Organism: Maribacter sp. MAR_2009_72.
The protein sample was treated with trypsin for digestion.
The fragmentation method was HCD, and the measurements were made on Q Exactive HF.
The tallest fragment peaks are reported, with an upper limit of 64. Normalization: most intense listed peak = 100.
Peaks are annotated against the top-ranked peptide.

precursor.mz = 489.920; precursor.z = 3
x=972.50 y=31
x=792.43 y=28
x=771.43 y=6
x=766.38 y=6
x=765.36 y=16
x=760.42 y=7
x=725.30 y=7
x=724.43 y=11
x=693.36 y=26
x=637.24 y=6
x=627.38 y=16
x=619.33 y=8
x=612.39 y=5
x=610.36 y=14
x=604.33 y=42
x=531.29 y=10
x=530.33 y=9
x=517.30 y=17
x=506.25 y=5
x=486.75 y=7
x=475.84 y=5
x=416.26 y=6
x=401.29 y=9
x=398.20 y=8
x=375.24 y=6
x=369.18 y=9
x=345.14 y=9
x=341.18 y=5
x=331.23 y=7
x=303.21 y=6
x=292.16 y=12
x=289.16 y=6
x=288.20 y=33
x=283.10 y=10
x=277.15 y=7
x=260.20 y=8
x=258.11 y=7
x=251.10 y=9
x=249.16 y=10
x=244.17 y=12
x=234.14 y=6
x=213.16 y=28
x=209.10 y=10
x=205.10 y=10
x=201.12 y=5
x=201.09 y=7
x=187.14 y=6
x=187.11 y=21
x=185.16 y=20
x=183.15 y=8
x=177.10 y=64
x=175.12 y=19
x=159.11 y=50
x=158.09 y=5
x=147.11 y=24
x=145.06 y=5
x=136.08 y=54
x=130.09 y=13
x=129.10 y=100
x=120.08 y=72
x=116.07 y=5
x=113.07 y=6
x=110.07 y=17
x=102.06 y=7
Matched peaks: 102.06 = imm(E), 120.08 = imm(F), 129.10 = y1-H2O+, 130.09 = y1-NH3+, 136.08 = imm(Y), 147.11 = y1+, 177.10 = a2+, 205.10 = b2+, 258.11 = internal GEA, 260.20 = y2+, 331.23 = y3+, 341.18 = internal KPN(+0.98), 345.14 = internal SGEA, 369.18 = internal PN(+0.98)GV, 398.20 = internal KPN(+0.98)G, 486.75 = y10++, 517.30 = y5+, 604.33 = y6+, 760.42 = y8+, 765.36 = b7+, 972.50 = y10+
Peptide: GFYKPN(+0.98)GVSGEALK
Confidence: high, 95%
Modifications: deamidation on N6
Elemental formula: C67H102N16O21
Calculated mass: 1466.7405 Da
Explained intensity: 50%
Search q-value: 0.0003